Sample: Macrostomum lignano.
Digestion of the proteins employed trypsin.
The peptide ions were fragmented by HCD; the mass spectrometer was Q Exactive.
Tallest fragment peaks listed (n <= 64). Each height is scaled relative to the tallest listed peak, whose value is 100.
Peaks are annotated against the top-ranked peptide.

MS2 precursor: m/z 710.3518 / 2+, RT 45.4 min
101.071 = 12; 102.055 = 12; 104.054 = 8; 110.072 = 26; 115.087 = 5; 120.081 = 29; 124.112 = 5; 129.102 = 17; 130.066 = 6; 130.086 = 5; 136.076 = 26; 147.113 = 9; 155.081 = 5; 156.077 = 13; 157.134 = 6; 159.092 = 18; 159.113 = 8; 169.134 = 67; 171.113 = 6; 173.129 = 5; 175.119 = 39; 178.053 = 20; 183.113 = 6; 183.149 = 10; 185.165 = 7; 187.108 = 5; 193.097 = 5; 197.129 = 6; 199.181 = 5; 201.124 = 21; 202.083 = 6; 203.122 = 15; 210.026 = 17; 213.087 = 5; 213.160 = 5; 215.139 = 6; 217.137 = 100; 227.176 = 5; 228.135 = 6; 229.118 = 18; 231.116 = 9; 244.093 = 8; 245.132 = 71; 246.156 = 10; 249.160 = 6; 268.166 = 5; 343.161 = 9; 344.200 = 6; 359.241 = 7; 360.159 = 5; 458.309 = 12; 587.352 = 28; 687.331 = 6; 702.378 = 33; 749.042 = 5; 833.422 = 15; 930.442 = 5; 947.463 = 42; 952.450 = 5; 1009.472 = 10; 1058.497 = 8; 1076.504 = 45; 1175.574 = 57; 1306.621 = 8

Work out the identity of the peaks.
imm E at 102.06, imm M at 104.05, y1 at 175.12, int. VL-CO at 185.17, int. VE-CO at 201.12, int. MV-CO at 203.12, int. VL at 213.16, a2 at 217.14, int. VE at 229.12, int. MV at 231.12, int. EN at 244.09, b2 at 245.13, y2 at 246.16, int. VEN at 343.16, b3 at 344.20, y3 at 359.24, int. MVE at 360.16, y4 at 458.31, y5 at 587.35, y6 at 702.38, y7 at 833.42, y8-NH3 at 930.44, y8 at 947.46, y9-H2O at 1058.50, y9 at 1076.50, y10 at 1175.57, y11 at 1306.62

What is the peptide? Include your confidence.
1. IMVENMDEVLAR [0.99]

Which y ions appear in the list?
y1, y2, y3, y4, y5, y6, y7, y8, y9, y10 and y11.

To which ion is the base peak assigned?
Ion: a2. m/z: 217.137. Corresponds to the first 2 residues (IM), charge 1+, minus CO.

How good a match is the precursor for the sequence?
The calculated value is m/z 710.3522, and the resulting error is -0.5 ppm.

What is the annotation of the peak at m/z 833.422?
The annotation at m/z 833.422 is y7, which stands for the last 7 residues (MDEVLAR), charge 1+.